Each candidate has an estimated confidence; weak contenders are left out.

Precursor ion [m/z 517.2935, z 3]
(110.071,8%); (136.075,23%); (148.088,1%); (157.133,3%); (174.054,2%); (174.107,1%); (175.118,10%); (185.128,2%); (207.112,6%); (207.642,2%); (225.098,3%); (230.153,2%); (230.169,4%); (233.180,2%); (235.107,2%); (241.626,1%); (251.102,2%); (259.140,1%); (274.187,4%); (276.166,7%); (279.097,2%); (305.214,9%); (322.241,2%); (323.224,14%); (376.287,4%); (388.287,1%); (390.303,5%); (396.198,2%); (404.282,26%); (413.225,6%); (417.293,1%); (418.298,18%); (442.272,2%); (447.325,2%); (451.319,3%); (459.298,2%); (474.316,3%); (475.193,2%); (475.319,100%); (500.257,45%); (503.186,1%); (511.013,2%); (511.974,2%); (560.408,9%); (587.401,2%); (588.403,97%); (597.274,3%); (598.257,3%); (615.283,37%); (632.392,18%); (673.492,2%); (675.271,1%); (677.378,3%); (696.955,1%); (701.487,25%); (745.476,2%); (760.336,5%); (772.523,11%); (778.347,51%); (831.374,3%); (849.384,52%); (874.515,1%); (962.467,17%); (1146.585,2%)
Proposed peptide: (+304.21)-VAILAYN(+0.98)SHTR, secure, 99%
Mods: a TMTpro tag on the N-terminus and deamidation on N7
Formula: C63[13C]7H113N17[15N]2O20
Calculated monoisotopic mass: 1548.8585 Da
Share of listed intensity explained: 85%
Bonds covered: 10 of 10
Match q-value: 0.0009
Protein's organism: Mus musculus
Neutral mass: 1548.859 Da
Peak labels:
m/z 475.319: b2
m/z 588.403: b3
m/z 849.384: y7
m/z 778.347: y6
m/z 500.257: y4
m/z 615.283: y5
m/z 404.282: b1
m/z 701.487: b4
m/z 136.075: Imm-Y
m/z 962.467: y8
m/z 772.523: b5
m/z 175.118: y1
m/z 560.408: a3
m/z 305.214: whole tag
m/z 110.071: Imm-H
m/z 276.166: y2
m/z 207.112: internal AY-CO
m/z 413.225: y3
m/z 760.336: y6-H2O
m/z 376.287: a1
m/z 157.133: internal AI-CO
m/z 225.098: internal SH
m/z 598.257: y5-NH3
m/z 831.374: y7-H2O
m/z 597.274: y5-H2O
m/z 396.198: y3-NH3
m/z 447.325: a2
m/z 279.097: internal YN(+0.98)
m/z 185.128: internal AI
m/z 235.107: internal AY
m/z 673.492: a4
m/z 1146.585: y10
m/z 251.102: internal YN(+0.98)-CO
m/z 241.626: y4-H2O(2+)
m/z 503.186: internal YN(+0.98)SH
m/z 259.140: y2-NH3

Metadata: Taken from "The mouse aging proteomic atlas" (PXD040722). Taxon: Mus musculus. The proteins underwent trypsin digestion. The instrument in this experiment was Orbitrap Fusion Lumos.